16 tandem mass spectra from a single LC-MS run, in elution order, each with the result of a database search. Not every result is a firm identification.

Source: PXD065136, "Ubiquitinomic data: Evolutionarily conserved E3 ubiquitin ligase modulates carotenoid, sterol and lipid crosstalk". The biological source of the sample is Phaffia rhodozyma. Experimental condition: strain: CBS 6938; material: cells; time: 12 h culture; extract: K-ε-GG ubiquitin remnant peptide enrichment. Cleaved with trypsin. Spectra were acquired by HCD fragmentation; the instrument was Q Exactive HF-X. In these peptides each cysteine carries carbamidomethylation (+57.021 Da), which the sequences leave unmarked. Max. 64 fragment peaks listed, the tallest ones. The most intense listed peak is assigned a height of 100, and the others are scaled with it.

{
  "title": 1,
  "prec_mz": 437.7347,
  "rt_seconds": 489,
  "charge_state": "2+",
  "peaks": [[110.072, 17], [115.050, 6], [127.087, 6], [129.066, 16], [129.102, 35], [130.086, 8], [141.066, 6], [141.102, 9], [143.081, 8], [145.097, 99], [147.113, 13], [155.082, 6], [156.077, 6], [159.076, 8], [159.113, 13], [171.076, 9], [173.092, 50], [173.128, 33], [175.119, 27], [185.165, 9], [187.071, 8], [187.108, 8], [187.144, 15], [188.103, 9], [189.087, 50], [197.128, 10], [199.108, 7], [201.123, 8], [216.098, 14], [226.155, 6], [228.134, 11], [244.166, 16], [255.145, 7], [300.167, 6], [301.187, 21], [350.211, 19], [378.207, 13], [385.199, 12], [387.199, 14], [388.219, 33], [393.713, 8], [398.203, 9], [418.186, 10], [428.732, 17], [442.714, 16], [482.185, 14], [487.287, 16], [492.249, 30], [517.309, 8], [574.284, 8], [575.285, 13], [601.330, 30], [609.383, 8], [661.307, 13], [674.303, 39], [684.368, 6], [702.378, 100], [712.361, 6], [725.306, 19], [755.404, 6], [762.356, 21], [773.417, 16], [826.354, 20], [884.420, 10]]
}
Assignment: TATNVSGPK
ID confidence: 99%
Runners-up: none close
Fragment ions:
  702.38 y7
  145.10 a2
  173.09 b2
  129.10 y1-H2O
  388.22 y4
  601.33 y6
  301.19 y3
  428.73 prec-H2O^2
  487.29 y5
  773.42 y8
  244.17 y2
  216.10 internal-TN
  378.21 y8-H2O^2
  147.11 y1
  159.11 internal-VS-CO
  188.10 internal-TN-CO
  574.28 b6
  187.11 internal-VS
  130.09 y1-NH3
  684.37 y7-H2O
  755.40 y8-H2O
  155.08 b2-H2O
  226.16 y2-H2O

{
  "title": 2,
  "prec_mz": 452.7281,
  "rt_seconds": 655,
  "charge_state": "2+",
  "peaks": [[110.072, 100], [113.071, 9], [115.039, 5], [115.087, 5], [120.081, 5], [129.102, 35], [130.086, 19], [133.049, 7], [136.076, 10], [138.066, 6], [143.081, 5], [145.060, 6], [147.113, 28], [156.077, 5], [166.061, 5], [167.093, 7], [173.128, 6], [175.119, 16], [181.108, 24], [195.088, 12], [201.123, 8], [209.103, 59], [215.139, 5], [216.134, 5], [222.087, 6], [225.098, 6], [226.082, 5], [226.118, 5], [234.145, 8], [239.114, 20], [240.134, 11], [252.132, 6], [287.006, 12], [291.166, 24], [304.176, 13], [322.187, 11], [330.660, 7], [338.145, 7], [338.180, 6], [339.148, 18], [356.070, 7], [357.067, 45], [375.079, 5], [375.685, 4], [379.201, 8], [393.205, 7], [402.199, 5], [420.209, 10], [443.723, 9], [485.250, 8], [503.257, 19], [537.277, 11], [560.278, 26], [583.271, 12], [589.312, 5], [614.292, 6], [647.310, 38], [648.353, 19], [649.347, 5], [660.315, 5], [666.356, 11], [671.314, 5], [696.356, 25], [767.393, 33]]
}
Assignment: HALYEGSK
ID confidence: 99%
Runners-up: none close
Fragment ions:
  110.07 Imm-H
  209.10 b2
  129.10 y1-H2O
  767.39 y7
  147.11 y1
  696.36 y6
  181.11 a2
  291.17 y3
  130.09 y1-NH3
  304.18 b3-H2O
  583.27 y5
  322.19 b3
  136.08 Imm-Y
  420.21 y4
  443.72 prec-H2O^2
  485.25 b4
  234.15 y2
  614.29 b5
  145.06 internal-GS
  402.20 y4-H2O
  671.31 b6
  216.13 y2-H2O
  375.69 y7-NH3^2

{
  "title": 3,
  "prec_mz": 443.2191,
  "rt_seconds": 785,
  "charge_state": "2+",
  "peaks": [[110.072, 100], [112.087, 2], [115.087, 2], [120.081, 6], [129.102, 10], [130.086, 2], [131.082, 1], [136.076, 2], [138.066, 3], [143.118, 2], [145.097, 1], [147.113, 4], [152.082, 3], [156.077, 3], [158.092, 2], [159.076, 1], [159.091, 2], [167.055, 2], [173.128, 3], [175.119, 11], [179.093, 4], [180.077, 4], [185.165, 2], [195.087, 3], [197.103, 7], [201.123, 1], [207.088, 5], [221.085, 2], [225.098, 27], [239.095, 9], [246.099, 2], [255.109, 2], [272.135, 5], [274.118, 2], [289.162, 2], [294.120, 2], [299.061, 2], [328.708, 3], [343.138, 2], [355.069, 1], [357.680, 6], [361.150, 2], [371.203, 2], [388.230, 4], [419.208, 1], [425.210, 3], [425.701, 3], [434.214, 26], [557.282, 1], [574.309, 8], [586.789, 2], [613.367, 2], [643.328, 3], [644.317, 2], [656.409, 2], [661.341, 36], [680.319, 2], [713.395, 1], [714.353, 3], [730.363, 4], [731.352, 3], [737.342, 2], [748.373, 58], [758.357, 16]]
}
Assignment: HSSWVNR
ID confidence: 99%
Runners-up: none close
Fragment ions:
  110.07 Imm-H
  748.37 y6
  661.34 y5
  225.10 b2
  434.21 prec-H2O^2
  175.12 y1
  574.31 y4
  197.10 a2
  207.09 b2-H2O
  272.14 y2-NH3
  730.36 y6-H2O
  388.23 y3
  643.33 y5-H2O
  731.35 y6-NH3
  159.09 Imm-W
  289.16 y2
  361.15 internal-SSW
  274.12 internal-SW
  343.14 internal-SSW-H2O
  158.09 y1-NH3
  371.20 y3-NH3
  294.12 b3-H2O
  644.32 y5-NH3
  112.09 Imm-R-NH3
  557.28 y4-NH3

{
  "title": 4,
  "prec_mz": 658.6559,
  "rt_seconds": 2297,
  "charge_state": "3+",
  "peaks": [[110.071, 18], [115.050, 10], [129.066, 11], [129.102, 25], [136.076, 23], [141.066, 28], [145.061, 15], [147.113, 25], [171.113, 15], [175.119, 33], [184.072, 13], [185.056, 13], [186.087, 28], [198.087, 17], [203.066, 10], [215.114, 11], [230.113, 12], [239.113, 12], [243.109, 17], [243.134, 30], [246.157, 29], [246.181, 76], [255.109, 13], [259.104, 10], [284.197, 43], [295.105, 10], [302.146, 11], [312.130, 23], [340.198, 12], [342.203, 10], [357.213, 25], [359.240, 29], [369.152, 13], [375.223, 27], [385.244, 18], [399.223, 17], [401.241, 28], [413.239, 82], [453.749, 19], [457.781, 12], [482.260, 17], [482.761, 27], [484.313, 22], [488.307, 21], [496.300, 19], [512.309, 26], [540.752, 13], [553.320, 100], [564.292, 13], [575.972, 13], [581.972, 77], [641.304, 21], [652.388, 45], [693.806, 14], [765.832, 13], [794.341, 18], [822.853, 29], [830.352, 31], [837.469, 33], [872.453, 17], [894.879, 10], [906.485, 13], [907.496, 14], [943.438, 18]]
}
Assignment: DDPK(+114.04)KPVHLTACMGYK
ID confidence: 80%
Runners-up: DDPKK(+114.04)PVHLTACMGYK, 10%
Fragment ions under the best match:
  581.97 y14^3
  830.35 y7
  147.11 y1
  129.10 y1-H2O
  136.08 Imm-Y
  943.44 y8
  110.07 Imm-H
  872.45 y14^2
  540.75 y9^2
  564.29 b9-NH3^2
  203.07 a2

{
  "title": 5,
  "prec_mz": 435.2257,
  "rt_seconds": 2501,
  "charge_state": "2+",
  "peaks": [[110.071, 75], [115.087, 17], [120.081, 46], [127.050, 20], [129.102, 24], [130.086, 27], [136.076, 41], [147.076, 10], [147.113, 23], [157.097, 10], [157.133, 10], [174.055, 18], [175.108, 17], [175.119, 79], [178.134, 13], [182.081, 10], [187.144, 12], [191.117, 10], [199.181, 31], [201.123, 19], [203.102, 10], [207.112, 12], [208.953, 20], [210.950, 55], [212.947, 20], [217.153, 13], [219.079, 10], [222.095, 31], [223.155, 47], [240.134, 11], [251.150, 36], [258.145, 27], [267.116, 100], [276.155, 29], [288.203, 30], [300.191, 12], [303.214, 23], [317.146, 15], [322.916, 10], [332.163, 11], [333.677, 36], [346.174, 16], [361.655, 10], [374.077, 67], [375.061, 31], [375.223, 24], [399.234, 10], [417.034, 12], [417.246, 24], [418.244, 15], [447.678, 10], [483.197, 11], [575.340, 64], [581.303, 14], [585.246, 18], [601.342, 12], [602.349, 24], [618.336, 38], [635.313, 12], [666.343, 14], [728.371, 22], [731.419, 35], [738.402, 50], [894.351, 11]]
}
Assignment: MYSLVEK
ID confidence: 99%
Runners-up: none close
Fragment ions:
  267.12 a2
  575.34 y5
  738.40 y6
  136.08 Imm-Y
  276.16 y2
  130.09 y1-NH3
  258.15 y2-H2O
  375.22 y3
  129.10 y1-H2O
  147.11 y1
  300.19 internal-SLV

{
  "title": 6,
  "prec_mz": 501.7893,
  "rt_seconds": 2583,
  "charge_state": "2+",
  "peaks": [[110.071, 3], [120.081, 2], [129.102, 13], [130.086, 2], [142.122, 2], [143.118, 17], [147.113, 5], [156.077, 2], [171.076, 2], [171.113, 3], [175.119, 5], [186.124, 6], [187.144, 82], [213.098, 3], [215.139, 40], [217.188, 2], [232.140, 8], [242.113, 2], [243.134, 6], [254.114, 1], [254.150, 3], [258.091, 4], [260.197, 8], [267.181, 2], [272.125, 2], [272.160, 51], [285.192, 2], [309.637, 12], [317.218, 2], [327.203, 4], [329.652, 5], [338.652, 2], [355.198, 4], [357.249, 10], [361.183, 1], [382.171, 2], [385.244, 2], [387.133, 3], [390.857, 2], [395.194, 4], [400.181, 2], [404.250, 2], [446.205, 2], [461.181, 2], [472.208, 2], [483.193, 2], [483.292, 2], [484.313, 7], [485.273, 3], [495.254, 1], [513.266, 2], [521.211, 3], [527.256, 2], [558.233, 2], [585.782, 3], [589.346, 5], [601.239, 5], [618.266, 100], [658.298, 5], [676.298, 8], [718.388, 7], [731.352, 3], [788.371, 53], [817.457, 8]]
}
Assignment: GKVEGLFPR
ID confidence: 85%
Runners-up: none close
Fragment ions:
  817.46 y7
  718.39 y6
  186.12 b2
  175.12 y1
  589.35 y5
  120.08 Imm-F
  267.18 b3-H2O
  285.19 b3
Likely interfering peptide: TLGIPCEGR, charge 2, m/z 501.76; its peaks: b2 215.14, y2 232.14, b3 272.16, y3 361.18, b4 385.24, y4 521.21, y5 618.27, y6 731.35, y7 788.37

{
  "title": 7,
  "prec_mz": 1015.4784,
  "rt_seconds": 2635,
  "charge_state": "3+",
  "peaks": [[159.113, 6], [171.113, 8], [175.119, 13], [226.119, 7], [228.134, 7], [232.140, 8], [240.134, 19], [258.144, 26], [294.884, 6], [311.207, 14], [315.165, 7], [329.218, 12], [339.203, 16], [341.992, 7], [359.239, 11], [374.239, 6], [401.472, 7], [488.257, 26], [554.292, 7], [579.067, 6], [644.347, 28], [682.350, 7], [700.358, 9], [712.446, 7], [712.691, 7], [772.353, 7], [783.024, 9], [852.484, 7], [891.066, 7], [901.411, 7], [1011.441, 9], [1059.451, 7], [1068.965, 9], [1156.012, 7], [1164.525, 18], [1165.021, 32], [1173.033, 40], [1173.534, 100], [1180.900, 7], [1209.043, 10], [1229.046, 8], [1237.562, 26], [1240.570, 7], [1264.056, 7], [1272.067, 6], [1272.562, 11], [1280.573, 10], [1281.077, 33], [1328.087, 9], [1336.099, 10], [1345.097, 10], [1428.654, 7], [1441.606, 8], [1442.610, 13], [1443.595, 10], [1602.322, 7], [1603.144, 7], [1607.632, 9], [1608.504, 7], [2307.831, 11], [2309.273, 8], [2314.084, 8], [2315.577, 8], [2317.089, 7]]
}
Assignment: LGSVQSGAPLNSNNYNSTNSSNGHGVGAQGR
ID confidence: 90%
Runners-up: none close
Fragment ions:
  1173.53 y23^2 iso1
  1173.03 y23^2
  1165.02 y23-NH3^2 iso1
  644.35 y7
  258.14 b3
  488.26 y5
  240.13 b3-H2O
  1164.53 y23-NH3^2
  339.20 b4-H2O
  175.12 y1
  1272.56 y26-NH3^2 iso1
  1336.10 y27-NH3^2
  1280.57 y26^2
  700.36 b8
  171.11 b2
  232.14 y2
  682.35 b8-H2O
  1059.45 y21-NH3^2
  228.13 internal-VGA
  1428.65 y15
  1240.57 y13
  226.12 internal-GAP
  554.29 b6-H2O
  315.17 internal-SVQ
  1272.07 y26-NH3^2

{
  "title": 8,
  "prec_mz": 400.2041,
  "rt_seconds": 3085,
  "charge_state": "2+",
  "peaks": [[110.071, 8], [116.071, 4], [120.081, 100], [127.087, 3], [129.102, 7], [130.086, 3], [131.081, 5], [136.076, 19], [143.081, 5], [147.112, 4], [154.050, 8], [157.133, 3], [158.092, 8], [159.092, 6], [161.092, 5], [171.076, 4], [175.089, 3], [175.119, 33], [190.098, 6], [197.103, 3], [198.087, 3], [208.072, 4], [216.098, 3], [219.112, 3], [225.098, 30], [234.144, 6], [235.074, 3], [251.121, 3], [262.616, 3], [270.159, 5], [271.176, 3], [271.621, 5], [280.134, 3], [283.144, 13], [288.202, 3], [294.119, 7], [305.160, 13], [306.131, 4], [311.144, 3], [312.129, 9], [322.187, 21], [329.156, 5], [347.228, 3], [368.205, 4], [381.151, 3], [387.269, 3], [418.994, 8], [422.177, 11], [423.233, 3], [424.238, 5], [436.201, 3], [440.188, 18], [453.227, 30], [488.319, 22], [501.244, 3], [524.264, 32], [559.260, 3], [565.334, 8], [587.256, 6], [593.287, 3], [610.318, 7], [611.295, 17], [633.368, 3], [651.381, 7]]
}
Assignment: SM(+15.99)FALSK
ID confidence: 95%
Runners-up: none close
Fragment ions:
  120.08 Imm-F
  565.33 y5
  129.10 y1-H2O
  234.14 y2
  147.11 y1
  171.08 b2-CH4SO
  368.21 prec-CH4SO^2
  347.23 y3
  235.07 b2
  130.09 y1-NH3

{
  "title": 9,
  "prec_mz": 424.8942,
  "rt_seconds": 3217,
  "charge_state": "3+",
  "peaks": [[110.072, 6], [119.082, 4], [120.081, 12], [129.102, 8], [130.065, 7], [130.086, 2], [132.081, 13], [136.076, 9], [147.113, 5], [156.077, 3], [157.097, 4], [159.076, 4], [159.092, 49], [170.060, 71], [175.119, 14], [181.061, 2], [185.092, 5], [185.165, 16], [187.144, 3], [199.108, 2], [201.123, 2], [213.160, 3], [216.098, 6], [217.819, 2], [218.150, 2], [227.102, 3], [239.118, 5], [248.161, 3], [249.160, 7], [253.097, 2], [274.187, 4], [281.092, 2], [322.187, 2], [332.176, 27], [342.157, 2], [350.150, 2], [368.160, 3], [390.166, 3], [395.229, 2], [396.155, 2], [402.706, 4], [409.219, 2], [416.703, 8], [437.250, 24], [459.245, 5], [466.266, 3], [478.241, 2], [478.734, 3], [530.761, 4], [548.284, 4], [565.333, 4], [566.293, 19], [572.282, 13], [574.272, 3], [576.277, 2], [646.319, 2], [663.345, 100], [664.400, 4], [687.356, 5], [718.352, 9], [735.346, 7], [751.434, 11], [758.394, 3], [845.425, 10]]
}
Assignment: VISQSALDHFR
ID confidence: 99%
Runners-up: none close
Fragment ions:
  185.17 a2
  175.12 y1
  120.08 Imm-F
  845.43 y7
  110.07 Imm-H
  459.25 y3
  687.36 y5
  530.76 y9^2
  478.73 y8-NH3^2
  574.27 y4
  758.39 y6
  213.16 b2
  478.24 y8-H2O^2
  322.19 y2

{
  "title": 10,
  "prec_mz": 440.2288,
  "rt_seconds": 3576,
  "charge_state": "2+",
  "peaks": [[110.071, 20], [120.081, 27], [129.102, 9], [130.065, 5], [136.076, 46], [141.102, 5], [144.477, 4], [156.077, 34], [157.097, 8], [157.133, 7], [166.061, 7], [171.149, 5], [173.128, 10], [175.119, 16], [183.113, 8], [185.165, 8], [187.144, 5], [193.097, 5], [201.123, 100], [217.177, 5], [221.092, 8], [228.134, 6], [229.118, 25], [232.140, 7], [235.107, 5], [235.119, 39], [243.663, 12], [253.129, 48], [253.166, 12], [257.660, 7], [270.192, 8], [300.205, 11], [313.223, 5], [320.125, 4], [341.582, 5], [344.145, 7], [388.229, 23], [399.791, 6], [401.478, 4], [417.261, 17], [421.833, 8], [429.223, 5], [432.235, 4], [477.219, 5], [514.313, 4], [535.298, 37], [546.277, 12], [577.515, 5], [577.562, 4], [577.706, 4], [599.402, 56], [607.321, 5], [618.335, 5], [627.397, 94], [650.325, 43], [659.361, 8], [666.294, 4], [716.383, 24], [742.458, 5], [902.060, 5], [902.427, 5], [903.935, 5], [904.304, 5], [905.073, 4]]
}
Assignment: YGLNWAR
ID confidence: 90%
Runners-up: none close
Fragment ions:
  136.08 Imm-Y
  716.38 y6
  175.12 y1
  546.28 y4
  659.36 y5
  221.09 b2
  193.10 a2
  432.24 y3

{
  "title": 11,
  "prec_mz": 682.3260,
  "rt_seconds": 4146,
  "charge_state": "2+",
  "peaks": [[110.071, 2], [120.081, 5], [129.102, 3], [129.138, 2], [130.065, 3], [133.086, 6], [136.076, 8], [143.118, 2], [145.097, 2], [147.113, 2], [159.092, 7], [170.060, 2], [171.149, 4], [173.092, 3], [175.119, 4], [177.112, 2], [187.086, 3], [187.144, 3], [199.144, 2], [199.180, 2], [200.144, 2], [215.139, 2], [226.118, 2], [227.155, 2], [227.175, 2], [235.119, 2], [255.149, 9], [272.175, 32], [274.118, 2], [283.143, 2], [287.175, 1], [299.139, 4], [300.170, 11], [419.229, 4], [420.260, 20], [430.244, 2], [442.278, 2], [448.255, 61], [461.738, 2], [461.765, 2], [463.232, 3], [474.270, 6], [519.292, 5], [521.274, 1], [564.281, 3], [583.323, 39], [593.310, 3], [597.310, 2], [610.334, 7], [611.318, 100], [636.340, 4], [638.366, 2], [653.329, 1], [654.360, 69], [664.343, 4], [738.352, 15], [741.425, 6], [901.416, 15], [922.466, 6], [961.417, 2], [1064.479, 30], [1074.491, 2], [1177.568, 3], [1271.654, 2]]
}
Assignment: WIYYGGSYAGAR
ID confidence: 90%
Runners-up: none close
Fragment ions:
  272.18 a2
  1064.48 y10
  901.42 y9
  738.35 y8
  300.17 b2
  136.08 Imm-Y
  159.09 Imm-W
  175.12 y1
  1177.57 y11
  463.23 b3

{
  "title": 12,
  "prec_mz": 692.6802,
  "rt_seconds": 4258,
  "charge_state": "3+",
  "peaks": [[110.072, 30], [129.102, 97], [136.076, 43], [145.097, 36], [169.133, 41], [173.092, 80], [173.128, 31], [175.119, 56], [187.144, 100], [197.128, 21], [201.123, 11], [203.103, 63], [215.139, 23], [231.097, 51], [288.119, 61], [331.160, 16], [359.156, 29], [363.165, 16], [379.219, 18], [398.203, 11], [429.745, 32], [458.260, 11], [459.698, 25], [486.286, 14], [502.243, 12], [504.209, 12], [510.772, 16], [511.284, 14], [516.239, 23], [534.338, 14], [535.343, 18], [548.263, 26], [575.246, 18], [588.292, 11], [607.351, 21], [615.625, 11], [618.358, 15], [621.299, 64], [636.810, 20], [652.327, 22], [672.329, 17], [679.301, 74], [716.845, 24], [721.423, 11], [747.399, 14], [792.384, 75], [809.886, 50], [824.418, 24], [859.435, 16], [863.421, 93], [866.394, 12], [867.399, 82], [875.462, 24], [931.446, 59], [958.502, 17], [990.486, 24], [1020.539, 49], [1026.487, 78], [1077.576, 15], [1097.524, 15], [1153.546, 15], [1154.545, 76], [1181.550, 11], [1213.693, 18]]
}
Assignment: TLKDWEQTMADRPESIR
ID confidence: 99%
Runners-up: none close
Fragment ions:
  187.14 a2
  867.40 y14^2
  621.30 y15^3
  931.45 y15^2
  175.12 y1
  809.89 y13^2
  716.85 y12^2
  215.14 b2
  652.33 y11^2
  197.13 b2-H2O
  379.22 y6^2
  458.26 b4
  588.29 y10^2
Likely interfering peptide: TEGAYAIMNQMR, charge 2, m/z 692.82; its peaks: b2 231.10, b3 288.12, b4 359.16, y4 548.26, y5 679.30, y6 792.38, y7 863.42, y8 1026.49, y9 1097.52, y10 1154.55

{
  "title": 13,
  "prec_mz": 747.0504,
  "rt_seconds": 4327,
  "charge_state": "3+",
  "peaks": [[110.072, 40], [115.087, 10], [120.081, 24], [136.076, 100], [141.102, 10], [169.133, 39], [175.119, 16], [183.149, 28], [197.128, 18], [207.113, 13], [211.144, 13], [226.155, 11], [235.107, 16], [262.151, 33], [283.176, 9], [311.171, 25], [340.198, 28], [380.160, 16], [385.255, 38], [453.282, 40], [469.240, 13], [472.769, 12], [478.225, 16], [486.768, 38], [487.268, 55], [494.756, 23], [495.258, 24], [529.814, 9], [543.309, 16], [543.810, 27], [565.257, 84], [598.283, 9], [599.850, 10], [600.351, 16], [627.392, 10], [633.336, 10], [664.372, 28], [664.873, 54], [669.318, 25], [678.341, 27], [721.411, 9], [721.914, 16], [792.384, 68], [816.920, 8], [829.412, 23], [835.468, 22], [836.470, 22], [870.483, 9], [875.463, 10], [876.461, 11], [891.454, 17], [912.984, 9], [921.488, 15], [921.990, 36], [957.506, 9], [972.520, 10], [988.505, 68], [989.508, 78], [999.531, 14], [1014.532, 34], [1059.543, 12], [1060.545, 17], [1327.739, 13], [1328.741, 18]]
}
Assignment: FSYPLGTTGSTLGSNEK(+114.04)PLR
ID confidence: 90%
Runners-up: none close
Fragment ions:
  136.08 Imm-Y
  453.28 internal-K(+114.04)PL
  385.26 y3
  1014.53 y8
  120.08 Imm-F
  380.16 b3-H2O
  175.12 y1
  235.11 b2
  921.49 y17^2
  207.11 a2
  469.24 internal-EK(+114.04)P
  627.39 y4
  870.48 y6
  957.51 y7

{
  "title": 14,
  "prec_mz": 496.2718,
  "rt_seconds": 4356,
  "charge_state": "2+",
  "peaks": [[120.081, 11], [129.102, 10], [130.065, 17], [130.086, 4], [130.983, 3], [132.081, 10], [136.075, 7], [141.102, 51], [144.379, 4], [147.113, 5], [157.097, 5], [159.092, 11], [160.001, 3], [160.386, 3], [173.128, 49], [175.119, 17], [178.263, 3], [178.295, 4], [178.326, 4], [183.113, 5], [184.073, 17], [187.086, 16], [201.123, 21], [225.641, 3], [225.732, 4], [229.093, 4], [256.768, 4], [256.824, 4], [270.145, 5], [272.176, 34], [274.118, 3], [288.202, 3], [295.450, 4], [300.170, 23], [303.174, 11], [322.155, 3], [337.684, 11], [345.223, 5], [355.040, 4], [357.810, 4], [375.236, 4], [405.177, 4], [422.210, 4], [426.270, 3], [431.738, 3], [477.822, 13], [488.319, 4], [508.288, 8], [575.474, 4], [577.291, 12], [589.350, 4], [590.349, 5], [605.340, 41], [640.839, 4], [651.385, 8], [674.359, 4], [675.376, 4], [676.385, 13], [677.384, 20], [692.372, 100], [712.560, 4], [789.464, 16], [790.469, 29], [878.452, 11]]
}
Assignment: LWSPYGIR
ID confidence: 99%
Runners-up: none close
Fragment ions:
  692.37 y6
  605.34 y5
  272.18 a2
  300.17 b2
  175.12 y1
  159.09 Imm-W
  337.68 y6-H2O^2
  878.45 y7
  303.17 y5^2
  508.29 y4
  136.08 Imm-Y
  345.22 y3
  674.36 y6-H2O
  405.18 internal-SPYG
  288.20 y2

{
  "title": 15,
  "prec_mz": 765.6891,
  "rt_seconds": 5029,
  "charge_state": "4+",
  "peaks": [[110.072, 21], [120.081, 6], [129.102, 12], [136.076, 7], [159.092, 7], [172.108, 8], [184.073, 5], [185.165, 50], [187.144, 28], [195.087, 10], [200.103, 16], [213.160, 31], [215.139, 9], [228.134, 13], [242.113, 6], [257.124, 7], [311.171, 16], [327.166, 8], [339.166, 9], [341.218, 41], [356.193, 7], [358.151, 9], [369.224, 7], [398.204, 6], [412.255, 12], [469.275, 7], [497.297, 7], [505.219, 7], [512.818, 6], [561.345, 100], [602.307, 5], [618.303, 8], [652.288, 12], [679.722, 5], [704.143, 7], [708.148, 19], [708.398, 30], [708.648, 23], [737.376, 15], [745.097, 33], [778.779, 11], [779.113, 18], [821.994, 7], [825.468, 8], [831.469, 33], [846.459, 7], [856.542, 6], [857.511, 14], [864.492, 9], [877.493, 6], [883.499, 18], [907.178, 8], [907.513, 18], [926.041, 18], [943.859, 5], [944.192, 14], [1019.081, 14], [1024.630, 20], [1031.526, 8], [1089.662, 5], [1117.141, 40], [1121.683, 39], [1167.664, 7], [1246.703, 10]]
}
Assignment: LVQAGVGTTPVWHAALLSHPPAPIRPVFK
ID confidence: 99%
Runners-up: none close
Fragment ions:
  561.35 y10^2
  185.17 a2
  341.22 b3
  1117.14 y20^2
  1121.68 y10
  745.10 y20^3
  831.47 y23^3
  213.16 b2
  708.40 b8-H2O
  110.07 Imm-H
  1024.63 y9
  883.50 y25^3
  907.51 y26^3 iso1
  779.11 y21^3 iso1
  926.04 y17^2
  200.10 internal-QA
  857.51 y16^2
  1019.08 y18^2
  228.13 internal-VQ
  129.10 y1-H2O
  412.26 b4
  778.78 y21^3
  1246.70 y23^2
  864.49 y24^3
  907.18 y26^3
  172.11 internal-QA-CO
  469.28 b5
  257.12 internal-QAG
  1167.66 y21^2
  821.99 y15^2
  356.19 internal-VQAG
  159.09 Imm-W
  856.54 y7
  512.82 y9^2
  120.08 Imm-F
  679.72 y18^3

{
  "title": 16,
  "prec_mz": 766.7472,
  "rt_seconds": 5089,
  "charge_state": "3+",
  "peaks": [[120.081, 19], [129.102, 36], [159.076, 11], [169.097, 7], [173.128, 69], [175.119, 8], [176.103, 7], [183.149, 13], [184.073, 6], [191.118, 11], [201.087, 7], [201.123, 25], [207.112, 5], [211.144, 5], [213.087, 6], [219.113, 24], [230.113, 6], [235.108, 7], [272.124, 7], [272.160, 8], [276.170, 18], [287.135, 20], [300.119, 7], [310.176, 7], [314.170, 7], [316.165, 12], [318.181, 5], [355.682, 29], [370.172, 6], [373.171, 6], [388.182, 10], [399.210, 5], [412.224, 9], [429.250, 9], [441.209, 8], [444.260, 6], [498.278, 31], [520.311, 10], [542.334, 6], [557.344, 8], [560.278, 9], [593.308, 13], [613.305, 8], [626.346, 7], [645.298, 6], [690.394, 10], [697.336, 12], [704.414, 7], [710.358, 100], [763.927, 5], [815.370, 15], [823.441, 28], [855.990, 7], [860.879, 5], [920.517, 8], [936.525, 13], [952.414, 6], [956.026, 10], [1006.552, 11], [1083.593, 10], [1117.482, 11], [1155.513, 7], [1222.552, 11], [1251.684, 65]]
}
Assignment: TGQTAEALFKPAFILPDVHSR
ID confidence: 99%
Runners-up: none close
Fragment ions:
  710.36 y6
  1251.68 y11
  498.28 y4
  355.68 y6^2
  823.44 y7
  219.11 internal-AF
  287.14 b3
  120.08 Imm-F
  276.17 internal-FK
  936.53 y8
  183.15 internal-LP-CO
  316.17 internal-PAF
  1006.55 y18^2
  159.08 b2
  191.12 internal-AF-CO
  690.39 y12^2
  1083.59 y9
  388.18 b4
  956.03 y17^2
  429.25 internal-PAFI
  412.22 y7^2
  175.12 y1
  441.21 b5-H2O
  613.31 y5
  920.52 y16^2
  169.10 internal-PA
  855.99 y15^2
  201.09 internal-AE
  314.17 internal-EAL
  272.12 internal-AEA
  626.35 y11^2
  370.17 b4-H2O
  373.17 internal-TAEA
  542.33 internal-PAFIL
  444.26 internal-FKPA
  230.11 internal-QT
  213.09 internal-PD
  763.93 y13^2
  399.21 y3
  211.14 internal-LP